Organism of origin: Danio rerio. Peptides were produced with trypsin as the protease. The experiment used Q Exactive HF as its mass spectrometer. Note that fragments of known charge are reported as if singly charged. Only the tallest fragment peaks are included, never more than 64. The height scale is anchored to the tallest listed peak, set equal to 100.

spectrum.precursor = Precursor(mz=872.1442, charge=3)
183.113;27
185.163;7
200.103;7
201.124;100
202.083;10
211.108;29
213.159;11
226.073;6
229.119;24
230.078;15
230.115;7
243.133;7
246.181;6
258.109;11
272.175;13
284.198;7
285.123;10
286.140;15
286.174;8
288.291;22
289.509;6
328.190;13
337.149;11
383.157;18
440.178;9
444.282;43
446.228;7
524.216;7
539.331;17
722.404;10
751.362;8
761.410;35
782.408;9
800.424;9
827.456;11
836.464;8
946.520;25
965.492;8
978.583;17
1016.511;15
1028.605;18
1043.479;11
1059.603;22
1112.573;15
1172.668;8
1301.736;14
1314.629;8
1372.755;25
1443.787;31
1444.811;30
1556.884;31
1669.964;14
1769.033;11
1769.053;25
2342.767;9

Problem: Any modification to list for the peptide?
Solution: Yes. Modification(s): carbamidomethylation on K18.

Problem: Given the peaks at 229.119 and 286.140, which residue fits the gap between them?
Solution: The distance between the peaks is 57.021, which fits the residue mass of glycine (G), 57.021.

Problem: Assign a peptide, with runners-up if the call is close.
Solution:
#1 EVGDGTTSVVIIAAELLK(cam)SADELVK [probable, 90%]

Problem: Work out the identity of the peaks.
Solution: 185.16 -> VI-CO internal; 201.12 -> a2; 211.11 -> b2-H2O; 213.16 -> VI internal; 229.12 -> b2; 230.08 -> GDG internal; 243.13 -> EL internal; 246.18 -> y2; 286.14 -> b3; 286.17 -> SVV internal; 383.16 -> b4-H2O; 440.18 -> b5-H2O; 722.40 -> y13 2+; 761.41 -> y7; 946.52 -> y8; 1028.61 -> y19 2+; 1059.60 -> y9; 1172.67 -> y10; 1301.74 -> y11; 1372.76 -> y12; 1443.79 -> y13; 1556.88 -> y14; 1669.96 -> y15; 1769.03 -> y16

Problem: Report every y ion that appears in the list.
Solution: y2, y7, y8, y9, y10, y11, y12, y13, y14, y15, y16 and y19.

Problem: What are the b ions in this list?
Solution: b2 and b3.